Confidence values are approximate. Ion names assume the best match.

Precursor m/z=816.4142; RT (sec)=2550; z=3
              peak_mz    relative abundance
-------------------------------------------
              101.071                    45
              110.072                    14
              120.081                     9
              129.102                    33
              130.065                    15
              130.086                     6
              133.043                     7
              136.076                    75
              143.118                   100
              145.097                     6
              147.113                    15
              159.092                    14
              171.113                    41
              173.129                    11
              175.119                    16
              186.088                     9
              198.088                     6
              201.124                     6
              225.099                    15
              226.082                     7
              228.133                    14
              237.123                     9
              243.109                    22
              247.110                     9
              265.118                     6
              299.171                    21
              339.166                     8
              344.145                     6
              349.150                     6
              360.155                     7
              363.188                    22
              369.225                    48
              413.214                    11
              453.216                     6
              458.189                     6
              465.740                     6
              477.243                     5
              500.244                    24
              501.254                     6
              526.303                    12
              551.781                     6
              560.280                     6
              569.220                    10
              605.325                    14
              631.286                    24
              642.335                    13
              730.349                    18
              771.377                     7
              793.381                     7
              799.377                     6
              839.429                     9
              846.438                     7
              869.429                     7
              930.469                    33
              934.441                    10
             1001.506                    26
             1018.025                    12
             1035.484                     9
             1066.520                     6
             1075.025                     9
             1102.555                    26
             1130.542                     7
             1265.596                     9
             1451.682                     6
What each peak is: y1+ = 147.113; y3+ = 363.188; y4+ = 500.244; y5+ = 631.286; y6+ = 730.349; y8+ = 930.469; y8++ = 465.740; y9+ = 1001.506; y9++ = 501.254; y10+ = 1102.555; y10++ = 551.781; y11+ = 1265.596; y15++ = 846.438; y18++ = 1018.025; y19++ = 1075.025; b2+ = 171.113; b3+ = 299.171; b4+ = 413.214; b5+ = 526.303; b8+ = 869.429; y1-H2O+ = 129.102; y1-NH3+ = 130.086; y7-H2O+ = 799.377; y19-NH3++ = 1066.520; y20-NH3++ = 1130.542; a2+ = 143.118; internal-LS-CO = 173.129; internal-NA = 186.088; internal-LS = 201.124; internal-HS = 225.099; internal-VQ = 228.133; internal-YT-CO = 237.123; internal-QN = 243.109; internal-YT-H2O = 247.110; internal-YT = 265.118; internal-LDD = 344.145; internal-NAY = 349.150; internal-NLDD = 458.189; internal-KNAY = 477.243; imm. Q = 101.071; imm. H = 110.072; imm. Y = 136.076
Best match: AVQNLDDIKNAYTALSVMHSEK - 99%
Calculated monoisotopic mass: 2446.2162 Da | Matched intensity: 76% | Bonds covered: 15 of 21 | Measured neutral mass: 2446.221 Da | Order not fixed by the main ion series: A1-V2, K9-A11, L15-S16, S20-E21
Likely also present: FTGNEIQYGQSWTYEC(cam)LPPR, charge 3, m/z 816.04; its peaks: y1+ = 175.119; y3+ = 369.225; y5+ = 642.335; y6+ = 771.377; y7+ = 934.441; y8+ = 1035.484

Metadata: The sample is from Salmo salar. Digest: trypsin. For these measurements the instrument was Q Exactive and fragmentation was done by HCD.